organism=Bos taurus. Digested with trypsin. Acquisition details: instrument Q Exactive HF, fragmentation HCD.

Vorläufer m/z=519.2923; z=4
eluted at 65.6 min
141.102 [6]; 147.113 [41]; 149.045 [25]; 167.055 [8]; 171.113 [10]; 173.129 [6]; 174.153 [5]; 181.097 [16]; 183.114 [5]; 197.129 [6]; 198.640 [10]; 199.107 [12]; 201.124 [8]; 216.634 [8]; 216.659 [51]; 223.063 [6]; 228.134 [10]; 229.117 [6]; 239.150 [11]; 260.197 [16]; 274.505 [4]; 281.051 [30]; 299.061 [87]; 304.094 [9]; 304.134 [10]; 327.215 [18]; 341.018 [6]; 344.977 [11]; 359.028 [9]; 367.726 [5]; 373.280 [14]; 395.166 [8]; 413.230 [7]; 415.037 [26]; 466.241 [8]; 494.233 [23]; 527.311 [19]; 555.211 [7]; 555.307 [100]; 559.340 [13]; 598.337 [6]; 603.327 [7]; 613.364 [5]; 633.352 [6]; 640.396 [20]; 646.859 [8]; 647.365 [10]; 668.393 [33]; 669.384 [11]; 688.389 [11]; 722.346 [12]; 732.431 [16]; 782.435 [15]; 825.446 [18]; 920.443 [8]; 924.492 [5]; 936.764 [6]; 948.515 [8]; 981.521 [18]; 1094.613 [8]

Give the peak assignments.
147.113,y1
239.150,b2-17
260.197,y2
327.215,b3
373.280,y3
413.230,y7(2+)
527.311,a5
555.307,b5
559.340,y5
598.337,y11(2+)
640.396,a6
646.859,y12(2+)
647.365,y12(2+)+i
668.393,b6
688.389,y6
782.435,b7
825.446,y7
981.521,y9
1094.613,y10

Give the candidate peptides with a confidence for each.
VRAPMLNPTLGVHEADLLK - confident

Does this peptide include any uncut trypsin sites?
Missed sites: 1, after R2.

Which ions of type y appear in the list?
y1, y2, y3, y5, y6, y7, y9, y10, y11 and y12.

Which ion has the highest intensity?
mz=555.307; ion=b5; description=the first 5 residues (VRAPM), charge 1+